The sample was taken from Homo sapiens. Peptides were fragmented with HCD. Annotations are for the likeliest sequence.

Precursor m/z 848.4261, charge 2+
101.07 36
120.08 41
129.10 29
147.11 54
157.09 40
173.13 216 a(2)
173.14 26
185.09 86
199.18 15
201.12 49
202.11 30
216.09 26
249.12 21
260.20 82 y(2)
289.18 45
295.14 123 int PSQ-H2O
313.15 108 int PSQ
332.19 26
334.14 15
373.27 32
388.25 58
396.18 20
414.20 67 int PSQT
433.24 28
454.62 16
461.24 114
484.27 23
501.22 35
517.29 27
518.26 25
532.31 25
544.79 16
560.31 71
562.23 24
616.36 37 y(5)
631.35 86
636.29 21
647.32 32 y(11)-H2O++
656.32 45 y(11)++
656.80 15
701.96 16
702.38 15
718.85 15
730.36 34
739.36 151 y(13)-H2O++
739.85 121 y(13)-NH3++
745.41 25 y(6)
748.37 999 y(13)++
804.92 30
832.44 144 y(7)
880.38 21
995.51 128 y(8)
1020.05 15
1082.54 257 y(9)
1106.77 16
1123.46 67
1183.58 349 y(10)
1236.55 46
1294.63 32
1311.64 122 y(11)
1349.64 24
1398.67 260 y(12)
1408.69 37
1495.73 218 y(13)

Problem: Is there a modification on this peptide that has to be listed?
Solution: None.

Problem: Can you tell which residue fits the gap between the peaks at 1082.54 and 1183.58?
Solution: Observed 101.04, residue mass 101.05, matched to threonine (T).

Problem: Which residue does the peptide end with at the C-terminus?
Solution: K, lysine.

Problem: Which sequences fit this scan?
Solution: SLPSQTSYSENEILK
Confidence: secure, 99%

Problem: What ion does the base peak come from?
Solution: m/z 748.37 = y(13)++; the last 13 residues (PSQTSYSENEILK), charge 2+.

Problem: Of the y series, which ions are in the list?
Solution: y2, y5, y6, y7, y8, y9, y10, y11, y12 and y13.

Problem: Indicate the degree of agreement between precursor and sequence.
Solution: theoretical_mz=848.4254; error=+0.8 ppm.

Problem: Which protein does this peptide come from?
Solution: Uveal autoantigen with coiled-coil domains and ankyrin repeats (UACA, Q9BZF9), residues 429 to 443.